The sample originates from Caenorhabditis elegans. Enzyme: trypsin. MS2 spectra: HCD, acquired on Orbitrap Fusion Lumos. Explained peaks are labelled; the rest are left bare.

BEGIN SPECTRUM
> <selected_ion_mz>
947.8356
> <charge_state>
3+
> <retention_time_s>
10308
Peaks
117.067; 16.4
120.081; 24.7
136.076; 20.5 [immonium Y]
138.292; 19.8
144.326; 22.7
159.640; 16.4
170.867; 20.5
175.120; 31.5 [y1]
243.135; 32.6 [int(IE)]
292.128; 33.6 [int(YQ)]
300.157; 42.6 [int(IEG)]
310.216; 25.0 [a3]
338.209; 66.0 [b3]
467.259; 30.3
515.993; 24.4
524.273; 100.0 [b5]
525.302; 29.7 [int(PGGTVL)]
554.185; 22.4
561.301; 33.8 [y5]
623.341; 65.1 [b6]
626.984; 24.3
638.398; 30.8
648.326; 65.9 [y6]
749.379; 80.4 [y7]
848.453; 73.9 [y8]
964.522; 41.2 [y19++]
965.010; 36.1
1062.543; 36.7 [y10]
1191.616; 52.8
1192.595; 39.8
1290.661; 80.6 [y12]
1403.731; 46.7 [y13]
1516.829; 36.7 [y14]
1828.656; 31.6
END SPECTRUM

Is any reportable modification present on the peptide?
Yes, namely cyclisation to pyroglutamate on the N-terminus.

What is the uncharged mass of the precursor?
Neutral mass: 2840.485 Da; formula: (m/z − 1.00728) × 3.

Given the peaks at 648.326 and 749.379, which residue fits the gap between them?
Subtraction gives 101.053, which matches the residue mass of threonine (T) (101.048).

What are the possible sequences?
(pyro)-QLIEGVYQPGGTVLLVEDVVTSGESIR
Certainty: 0.99
Alternative assignments: none close

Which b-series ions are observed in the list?
b3, b5 and b6.